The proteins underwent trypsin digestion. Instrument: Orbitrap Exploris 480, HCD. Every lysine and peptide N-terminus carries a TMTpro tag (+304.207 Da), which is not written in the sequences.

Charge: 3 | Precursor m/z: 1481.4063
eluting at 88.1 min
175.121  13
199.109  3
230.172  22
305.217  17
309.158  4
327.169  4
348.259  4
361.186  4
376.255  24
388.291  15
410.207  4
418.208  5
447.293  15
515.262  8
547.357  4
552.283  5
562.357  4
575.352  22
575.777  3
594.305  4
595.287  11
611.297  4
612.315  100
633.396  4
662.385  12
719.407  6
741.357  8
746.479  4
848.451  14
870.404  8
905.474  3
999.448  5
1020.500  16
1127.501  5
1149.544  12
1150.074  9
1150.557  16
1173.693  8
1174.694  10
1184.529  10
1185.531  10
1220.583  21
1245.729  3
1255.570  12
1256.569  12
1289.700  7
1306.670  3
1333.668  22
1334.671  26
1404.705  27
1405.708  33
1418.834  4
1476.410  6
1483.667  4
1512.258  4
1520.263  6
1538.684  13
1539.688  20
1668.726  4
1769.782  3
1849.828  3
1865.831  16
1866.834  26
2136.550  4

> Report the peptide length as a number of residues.
A total of 39 residues.

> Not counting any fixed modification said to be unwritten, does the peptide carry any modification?
No modification to report.

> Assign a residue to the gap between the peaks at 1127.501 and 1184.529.
The gap amounts to 57.028; the matching residue is glycine (G) at residue mass 57.021.

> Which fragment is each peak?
{"y1": 175.121, "y3": 361.186, "y4": 418.208, "y5": 515.262, "y6": 612.315, "y7": 741.357, "y8": 870.404, "y9": 999.448, "y11": 1127.501, "y12": 1184.529, "y13": 1255.570, "y16": 1538.684, "y19": 1865.831, "b1": 376.255, "b2": 447.293, "b3": 575.352, "b4": 662.385, "b5": 719.407, "b6": 848.451, "b7": 905.474, "b8": 1020.500, "b9": 1149.544, "b10": 1220.583, "b11": 1333.668, "b12": 1404.705, "y6-H2O": 594.305, "y6-NH3": 595.287, "a1": 348.259, "a3": 547.357, "int(PT)": 199.109, "int(PPGG)": 309.158, "int(PTQ)": 327.169, "int(EK)": 562.357, "int(AEK)": 633.396, "int(LAEK)": 746.479, "intact tag": 305.217, "b9 13C": 1150.557, "y12 13C": 1185.531, "y13 13C": 1256.569, "b11 13C": 1334.671, "b12 13C": 1405.708, "y16 13C": 1539.688, "y19 13C": 1866.834}

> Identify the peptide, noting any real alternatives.
AAQSGEGDEALAPTQTLAEKPTEGPEAGGAEEEPPGGER (confidence 99%)

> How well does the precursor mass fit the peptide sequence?
Since the calculated m/z is 1481.3957, the error works out to +7.1 ppm.

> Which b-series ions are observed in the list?
b1, b2, b3, b4, b5, b6, b7, b8, b9, b10, b11 and b12.